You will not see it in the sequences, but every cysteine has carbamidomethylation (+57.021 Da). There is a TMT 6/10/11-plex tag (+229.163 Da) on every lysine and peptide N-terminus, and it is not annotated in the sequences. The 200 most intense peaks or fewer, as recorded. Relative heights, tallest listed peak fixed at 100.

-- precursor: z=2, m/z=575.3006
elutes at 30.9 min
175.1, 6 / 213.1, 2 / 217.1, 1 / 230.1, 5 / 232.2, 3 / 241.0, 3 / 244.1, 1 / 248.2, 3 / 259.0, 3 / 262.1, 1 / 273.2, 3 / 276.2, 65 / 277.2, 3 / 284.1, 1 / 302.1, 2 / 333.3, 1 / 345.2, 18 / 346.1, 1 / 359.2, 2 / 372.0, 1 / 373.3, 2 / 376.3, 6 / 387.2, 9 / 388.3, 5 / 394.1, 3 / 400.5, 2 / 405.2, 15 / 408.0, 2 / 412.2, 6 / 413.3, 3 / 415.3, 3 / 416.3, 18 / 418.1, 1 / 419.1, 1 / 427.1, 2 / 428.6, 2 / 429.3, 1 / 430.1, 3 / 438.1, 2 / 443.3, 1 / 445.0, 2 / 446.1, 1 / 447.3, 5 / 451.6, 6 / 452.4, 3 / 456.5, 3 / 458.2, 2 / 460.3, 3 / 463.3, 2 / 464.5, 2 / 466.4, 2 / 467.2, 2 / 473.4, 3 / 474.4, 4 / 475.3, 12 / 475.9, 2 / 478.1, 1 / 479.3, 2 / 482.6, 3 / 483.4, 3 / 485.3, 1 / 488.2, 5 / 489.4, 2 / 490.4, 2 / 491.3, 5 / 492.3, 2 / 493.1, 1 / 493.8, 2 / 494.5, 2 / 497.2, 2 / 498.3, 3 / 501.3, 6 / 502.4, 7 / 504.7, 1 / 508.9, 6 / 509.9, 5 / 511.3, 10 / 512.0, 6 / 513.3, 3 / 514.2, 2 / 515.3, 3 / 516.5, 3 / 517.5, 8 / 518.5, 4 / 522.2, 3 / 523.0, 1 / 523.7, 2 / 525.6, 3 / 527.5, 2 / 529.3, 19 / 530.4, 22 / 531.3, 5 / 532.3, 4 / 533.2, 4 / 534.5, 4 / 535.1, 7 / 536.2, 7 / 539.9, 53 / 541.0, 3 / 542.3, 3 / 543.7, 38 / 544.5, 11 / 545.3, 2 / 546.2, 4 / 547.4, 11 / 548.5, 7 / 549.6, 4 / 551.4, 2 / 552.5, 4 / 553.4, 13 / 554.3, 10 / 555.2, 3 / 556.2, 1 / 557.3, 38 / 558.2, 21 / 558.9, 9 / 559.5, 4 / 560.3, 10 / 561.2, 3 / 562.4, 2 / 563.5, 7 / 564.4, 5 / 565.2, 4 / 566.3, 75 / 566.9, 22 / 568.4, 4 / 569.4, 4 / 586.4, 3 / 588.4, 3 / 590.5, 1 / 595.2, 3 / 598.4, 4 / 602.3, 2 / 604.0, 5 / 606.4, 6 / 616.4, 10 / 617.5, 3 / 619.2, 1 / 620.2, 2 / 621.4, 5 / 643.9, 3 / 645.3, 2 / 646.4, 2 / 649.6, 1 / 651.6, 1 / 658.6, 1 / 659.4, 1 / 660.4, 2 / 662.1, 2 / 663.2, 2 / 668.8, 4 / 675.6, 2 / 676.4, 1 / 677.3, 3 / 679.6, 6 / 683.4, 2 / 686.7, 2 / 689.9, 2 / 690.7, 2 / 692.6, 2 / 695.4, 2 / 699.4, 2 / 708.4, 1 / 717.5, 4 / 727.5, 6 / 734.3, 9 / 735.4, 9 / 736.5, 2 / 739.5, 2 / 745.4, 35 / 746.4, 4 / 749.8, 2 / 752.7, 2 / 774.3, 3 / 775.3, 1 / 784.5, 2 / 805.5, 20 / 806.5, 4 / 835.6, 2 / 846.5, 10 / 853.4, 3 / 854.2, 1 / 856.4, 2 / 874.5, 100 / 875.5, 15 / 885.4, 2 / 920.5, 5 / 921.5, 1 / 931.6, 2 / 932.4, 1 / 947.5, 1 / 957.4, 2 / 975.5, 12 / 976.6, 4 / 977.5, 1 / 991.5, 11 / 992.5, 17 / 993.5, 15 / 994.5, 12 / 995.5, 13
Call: DALSEETR, firm
Modifications: only the fixed ones
Molecular formula: C44[13C]4H81N12[15N]O19
Bond coverage: 7 of 7
Taxon: Mus musculus
Order not fixed by the main ion series: none
Annotated peaks: 874.5 is b6+ | 566.3 is precursor-H2O++ | 276.2 is y2+ | 745.4 is b5+ | 805.5 is y7+ | 529.3 is b3+ | 416.3 is b2+ | 345.2 is b1+ | 405.2 is y3+ | 875.5 is b6+ 13C | 975.5 is b7+ | 846.5 is a6+ | 511.3 is b3-H2O+ | 616.4 is b4+ | 734.3 is y6+ | 387.2 is y3-H2O+ | 175.1 is y1+ | 501.3 is a3+ | 621.4 is y5+ | 976.6 is b7+ 13C | 806.5 is y7+ 13C | 598.4 is b4-H2O+ | 746.4 is b5+ 13C | 617.5 is b4+ 13C

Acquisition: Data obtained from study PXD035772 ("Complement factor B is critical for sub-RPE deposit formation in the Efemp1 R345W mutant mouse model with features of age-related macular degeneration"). The sample is from Mus musculus. The enzyme used for digestion was trypsin. Run on Orbitrap Fusion Lumos, fragmented with CID. Low-resolution MS/MS; allow 0.5 m/z on fragment masses.